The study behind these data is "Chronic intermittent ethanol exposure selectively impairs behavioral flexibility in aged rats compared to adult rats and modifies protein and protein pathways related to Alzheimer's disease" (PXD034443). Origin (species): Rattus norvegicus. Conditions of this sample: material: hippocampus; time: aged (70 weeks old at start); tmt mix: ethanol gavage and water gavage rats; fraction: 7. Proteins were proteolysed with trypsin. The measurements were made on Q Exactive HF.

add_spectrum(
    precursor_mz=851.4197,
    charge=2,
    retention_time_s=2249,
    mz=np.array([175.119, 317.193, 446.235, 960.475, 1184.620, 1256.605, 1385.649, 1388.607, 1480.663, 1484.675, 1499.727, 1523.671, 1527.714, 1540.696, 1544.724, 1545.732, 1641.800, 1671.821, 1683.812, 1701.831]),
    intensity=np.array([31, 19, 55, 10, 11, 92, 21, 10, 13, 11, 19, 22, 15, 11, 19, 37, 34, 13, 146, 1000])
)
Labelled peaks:
175.119: y1
317.193: y3
446.235: y4
960.475: y10
1256.605: b10
1385.649: b11
1527.714: b13
1499.727: a13
1701.831: precursor
Putative IDs:
1. (tmtpro)-AQSELSGAADEAAR and a sodium ion in place of a proton (+21.982 Da), position not fixed by the fragments - toss-up
Observed mass: 1700.825 Da